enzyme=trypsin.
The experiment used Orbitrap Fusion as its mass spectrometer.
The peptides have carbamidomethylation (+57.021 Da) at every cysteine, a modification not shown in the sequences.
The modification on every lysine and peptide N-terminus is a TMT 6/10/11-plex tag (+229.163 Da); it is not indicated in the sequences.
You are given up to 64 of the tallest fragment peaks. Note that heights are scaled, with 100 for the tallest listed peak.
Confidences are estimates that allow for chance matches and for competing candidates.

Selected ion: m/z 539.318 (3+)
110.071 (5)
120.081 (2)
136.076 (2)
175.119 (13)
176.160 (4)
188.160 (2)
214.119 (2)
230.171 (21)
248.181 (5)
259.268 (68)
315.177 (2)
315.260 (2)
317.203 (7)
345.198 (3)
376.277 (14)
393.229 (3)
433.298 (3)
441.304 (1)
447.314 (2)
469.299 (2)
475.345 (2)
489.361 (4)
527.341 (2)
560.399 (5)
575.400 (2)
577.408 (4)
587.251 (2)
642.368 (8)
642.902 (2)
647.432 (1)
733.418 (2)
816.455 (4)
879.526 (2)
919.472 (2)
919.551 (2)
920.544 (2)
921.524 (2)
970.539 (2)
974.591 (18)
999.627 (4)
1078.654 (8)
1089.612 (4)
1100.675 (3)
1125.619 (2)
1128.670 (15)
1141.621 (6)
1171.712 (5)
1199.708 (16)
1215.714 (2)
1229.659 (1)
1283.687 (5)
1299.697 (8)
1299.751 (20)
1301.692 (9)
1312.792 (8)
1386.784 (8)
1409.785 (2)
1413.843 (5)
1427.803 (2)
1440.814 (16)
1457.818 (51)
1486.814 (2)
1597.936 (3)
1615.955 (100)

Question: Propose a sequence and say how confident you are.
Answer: SPIDKEALER
Estimated probability: 99%

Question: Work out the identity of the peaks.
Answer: 175.119 = y1, 974.591 = y6, 1089.612 = y7, 1299.751 = y9, 317.203 = b1, 527.341 = b3, 642.368 = b4, 999.627 = b5, 1128.670 = b6, 1199.708 = b7, 1312.792 = b8, 1100.675 = a6, 1171.712 = a7, 1615.955 = prec, 230.171 = intact tag

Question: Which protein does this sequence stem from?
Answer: Ribonuclease R (rnr, O32231), residues 298 to 307.